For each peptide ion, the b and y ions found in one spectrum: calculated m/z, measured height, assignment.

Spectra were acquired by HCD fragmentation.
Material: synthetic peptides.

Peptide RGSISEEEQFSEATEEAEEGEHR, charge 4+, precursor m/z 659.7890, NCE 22
380.185,8 (b7^2+)
414.246,13 (b4)
444.707,23 (b8^2+)
501.278,8 (b5)
508.736,16 (b9^2+)
540.897,9 (y14^3+)
582.270,18 (b10^2+)
583.583,7 (y15^3+)
593.752,8 (y10^2+)
627.284,5 (y5)
629.271,19 (y11^2+)
630.321,29 (b6)
693.792,21 (y12^2+)
737.308,100 (y13^2+)
756.327,5 (y6)
759.363,36 (b7)
810.842,88 (y14^2+)
874.872,39 (y15^2+)
888.406,21 (b8)
939.393,15 (y16^2+)
1003.914,6 (y17^2+)
1016.464,24 (b9)

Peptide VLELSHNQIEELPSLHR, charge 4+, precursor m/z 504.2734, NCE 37
175.119,22 (y1)
213.160,13 (b2)
305.177,25 (y5^2+)
312.178,6 (y2)
342.202,2 (b3)
425.262,8 (y3)
461.243,2 (b8^2+)
512.294,28 (y4)
609.347,100 (y5)
722.431,8 (y6)
851.473,10 (y7)
921.479,5 (b8)
980.516,9 (y8)

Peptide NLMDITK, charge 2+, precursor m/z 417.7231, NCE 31
147.113,53 (y1)
228.134,10 (b2)
248.160,53 (y2)
361.245,23 (y3)
476.271,41 (y4)
607.312,100 (y5)
720.396,18 (y6)

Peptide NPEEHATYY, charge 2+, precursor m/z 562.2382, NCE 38
182.081,100 (y1)
212.103,10 (b2)
304.127,6 (b5^2+)
339.646,3 (b6^2+)
341.146,6 (b3)
345.145,33 (y2)
390.170,2 (b7^2+)
446.192,1 (y3)
470.188,6 (b4)
505.217,1 (y8^2+)
607.247,9 (b5)
654.288,1 (y5)
678.284,8 (b6)
779.332,5 (b7)
783.331,1 (y6)
912.373,1 (y7)
942.395,1 (b8)
1009.426,1 (y8)

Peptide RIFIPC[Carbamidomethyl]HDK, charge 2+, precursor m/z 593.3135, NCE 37
147.113,18 (y1)
262.140,39 (y2)
265.676,2 (b4^2+)
270.192,5 (b2)
399.199,28 (y3)
417.261,27 (b3)
462.747,4 (b7^2+)
520.261,25 (b8^2+)
530.345,100 (b4)
559.229,10 (y4)
627.398,8 (b5)
656.282,34 (y5)
769.366,3 (y6)
787.428,80 (b6)
924.487,13 (b7)
1029.519,2 (y8)
1039.514,7 (b8)

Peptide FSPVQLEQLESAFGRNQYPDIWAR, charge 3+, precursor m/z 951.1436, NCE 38
175.119,41 (y1)
235.108,8 (b2)
246.156,8 (y2)
332.160,3 (b3)
431.229,3 (b4)
432.235,14 (y3)
545.319,100 (y4)
559.287,2 (b5)
659.836,1 (y10^2+)
660.346,4 (y5)
672.372,1 (b6)
688.347,5 (y11^2+)
757.399,19 (y6)
761.881,4 (y12^2+)
797.400,4 (y13^2+)
840.916,21 (y14^2+)
905.437,11 (y15^2+)
920.462,6 (y7)
961.979,12 (y16^2+)
1026.008,14 (y17^2+)
1048.521,3 (y8)
1090.530,24 (y18^2+)
1147.072,21 (y19^2+)
1162.564,7 (y9)
1211.101,18 (y20^2+)
1260.635,7 (y21^2+)
1309.161,5 (y22^2+)